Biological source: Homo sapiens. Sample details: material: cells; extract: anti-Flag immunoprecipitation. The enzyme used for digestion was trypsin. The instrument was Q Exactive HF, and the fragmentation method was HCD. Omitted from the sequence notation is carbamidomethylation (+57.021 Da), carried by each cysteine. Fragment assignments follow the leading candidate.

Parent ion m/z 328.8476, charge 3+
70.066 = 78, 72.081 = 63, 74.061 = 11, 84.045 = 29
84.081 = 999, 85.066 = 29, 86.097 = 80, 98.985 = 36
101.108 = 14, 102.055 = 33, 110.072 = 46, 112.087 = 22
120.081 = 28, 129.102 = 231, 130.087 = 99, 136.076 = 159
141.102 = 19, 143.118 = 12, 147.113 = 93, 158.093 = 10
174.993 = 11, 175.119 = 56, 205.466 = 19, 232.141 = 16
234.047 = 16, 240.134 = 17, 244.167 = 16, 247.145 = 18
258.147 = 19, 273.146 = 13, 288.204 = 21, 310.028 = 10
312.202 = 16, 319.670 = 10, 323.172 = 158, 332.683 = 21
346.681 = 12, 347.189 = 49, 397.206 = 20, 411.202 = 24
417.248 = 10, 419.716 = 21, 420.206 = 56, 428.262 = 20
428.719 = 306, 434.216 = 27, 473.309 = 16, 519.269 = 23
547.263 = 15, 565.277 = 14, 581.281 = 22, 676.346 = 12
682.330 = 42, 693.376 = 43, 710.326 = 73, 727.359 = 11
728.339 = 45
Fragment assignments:
ion	m/z
imm K-NH3	84.081
y6^2	428.719
y1-H2O	129.102
imm Y	136.076
p-NH3^3	323.172
y1-NH3	130.087
y1	147.113
y6-NH3^2	420.206
y5^2	347.189
y5	693.376
imm E	102.055
imm E-H2O	84.045
imm F	120.081
internal-YNR	434.216
b6-NH3^2	411.202
internal-YNRF	581.281
imm R-NH3	112.087
b6^2	419.716
y2-H2O	258.147
internal-NRFE	547.263
a1	101.108
b4-NH3^2	273.146
y5-NH3	676.346
b5-NH3^2	346.681
y1^2	74.061
Peptide: KYNRFEK (fairly high, 85%)
Calculated monoisotopic mass: 983.5189 Da; Precursor mass error: +2.1 ppm; Intensity explained: 74%; Backbone bonds with an ion: 3 of 6; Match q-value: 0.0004; Protein: Small ribosomal subunit protein uS17 (RPS11, P62280); Taxon: Homo sapiens; Residues the ladder does not order: N3-E6